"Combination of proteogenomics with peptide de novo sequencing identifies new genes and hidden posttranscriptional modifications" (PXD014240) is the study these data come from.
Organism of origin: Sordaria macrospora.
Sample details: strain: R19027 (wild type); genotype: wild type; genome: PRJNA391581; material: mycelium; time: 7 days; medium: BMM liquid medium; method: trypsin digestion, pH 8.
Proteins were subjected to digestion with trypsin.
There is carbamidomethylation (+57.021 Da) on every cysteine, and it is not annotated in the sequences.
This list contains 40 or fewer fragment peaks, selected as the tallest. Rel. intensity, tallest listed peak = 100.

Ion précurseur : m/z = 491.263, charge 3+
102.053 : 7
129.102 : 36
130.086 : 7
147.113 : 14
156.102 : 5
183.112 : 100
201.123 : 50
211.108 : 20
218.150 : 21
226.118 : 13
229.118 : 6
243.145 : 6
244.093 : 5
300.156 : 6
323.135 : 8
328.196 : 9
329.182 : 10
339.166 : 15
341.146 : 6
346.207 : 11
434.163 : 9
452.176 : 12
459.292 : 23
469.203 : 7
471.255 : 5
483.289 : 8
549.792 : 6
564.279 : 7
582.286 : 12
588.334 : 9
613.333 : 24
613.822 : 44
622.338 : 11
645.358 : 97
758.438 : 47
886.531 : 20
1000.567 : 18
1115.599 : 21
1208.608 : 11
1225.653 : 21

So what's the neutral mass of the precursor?
Mass (neutral) 1470.767 Da, computed as (m/z − 1.00728) × 3.

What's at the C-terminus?
That is lysine (K).

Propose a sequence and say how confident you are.
EVQDNKLGEIQAK
How sure: almost certain, 99%

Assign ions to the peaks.
147.113 (y1+), 218.150 (y2+), 346.207 (y3+), 459.292 (y4+), 588.334 (y5+), 645.358 (y6+), 758.438 (y7+), 886.531 (y8+), 1000.567 (y9+), 1115.599 (y10+), 622.338 (y11++), 229.118 (b2+), 129.102 (y1-H2O+), 130.086 (y1-NH3+), 328.196 (y3-H2O+), 549.792 (y10-NH3++), 1225.653 (y11-H2O+), 613.333 (y11-H2O++), 613.822 (y11-NH3++), 211.108 (b2-H2O+), 339.166 (b3-H2O+), 102.053 (a1+), 201.123 (a2+), 329.182 (a3+), 243.145 (internal-NK), 244.093 (internal-QD), 300.156 (internal-LGE), 471.255 (internal-DNKL)

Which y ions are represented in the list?
y1, y2, y3, y4, y5, y6, y7, y8, y9, y10 and y11.